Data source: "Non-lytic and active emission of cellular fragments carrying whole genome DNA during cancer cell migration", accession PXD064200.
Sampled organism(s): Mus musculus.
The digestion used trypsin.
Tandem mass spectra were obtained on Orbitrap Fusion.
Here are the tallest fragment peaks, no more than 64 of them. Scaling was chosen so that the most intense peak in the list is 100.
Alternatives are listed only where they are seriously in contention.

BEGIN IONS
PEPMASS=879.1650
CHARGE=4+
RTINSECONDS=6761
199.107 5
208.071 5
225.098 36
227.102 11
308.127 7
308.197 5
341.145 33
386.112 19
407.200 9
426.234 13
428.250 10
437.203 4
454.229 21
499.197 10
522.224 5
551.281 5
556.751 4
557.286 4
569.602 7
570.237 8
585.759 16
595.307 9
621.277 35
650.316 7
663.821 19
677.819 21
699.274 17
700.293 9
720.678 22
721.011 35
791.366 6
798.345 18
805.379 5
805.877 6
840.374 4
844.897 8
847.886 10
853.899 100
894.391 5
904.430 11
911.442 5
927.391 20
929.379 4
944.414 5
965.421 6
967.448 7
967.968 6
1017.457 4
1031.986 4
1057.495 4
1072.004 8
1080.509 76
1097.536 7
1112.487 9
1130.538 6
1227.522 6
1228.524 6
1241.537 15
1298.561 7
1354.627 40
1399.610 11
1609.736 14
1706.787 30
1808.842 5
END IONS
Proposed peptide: SHC(+58.01)IAEVEKDAIPENLPPLTADFAEDKDVC(+58.01)K (near certain)
Modified residues: carboxymethylation on C3 and carboxymethylation on C30
Molecular formula: C151H237N37O55S2
Theoretical neutral mass: 3512.6327 Da
Precursor error: -0.5 ppm
Intensity explained: 87%
Cleavages seen: 24 of 30
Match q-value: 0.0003
Residues whose order the peaks leave open: S1-H2, K9-D10, E14-N15, P18-L19, E25-D26, C30-K31
Fragment ions: {"199.107": "internal PE-CO", "225.098": "b2", "227.102": "internal PE", "308.127": "y2", "308.197": "internal LPP", "341.145": "internal PEN", "386.112": "b3", "407.200": "y3", "428.250": "internal KDAI", "454.229": "internal IPEN", "499.197": "b4", "522.224": "y4", "551.281": "internal PENLP", "556.751": "y9++", "569.602": "y15+++", "570.237": "b5", "585.759": "b10++", "595.307": "internal PPLTAD", "621.277": "b11++", "650.316": "y5", "677.819": "b12++", "699.274": "b6", "720.678": "y19+++", "721.011": "y19+++ M+1", "798.345": "b7", "805.379": "y14++", "805.877": "y14++ M+1", "844.897": "y15-H2O++", "847.886": "b15++", "853.899": "y15++", "894.391": "y7", "904.430": "b16++", "927.391": "b8", "965.421": "y8", "1031.986": "y18++", "1072.004": "y19-NH3++", "1080.509": "y19++", "1112.487": "y9", "1227.522": "y10", "1228.524": "y10 M+1", "1241.537": "b11", "1298.561": "y11", "1354.627": "b12", "1399.610": "y12", "1609.736": "y14", "1706.787": "y15"}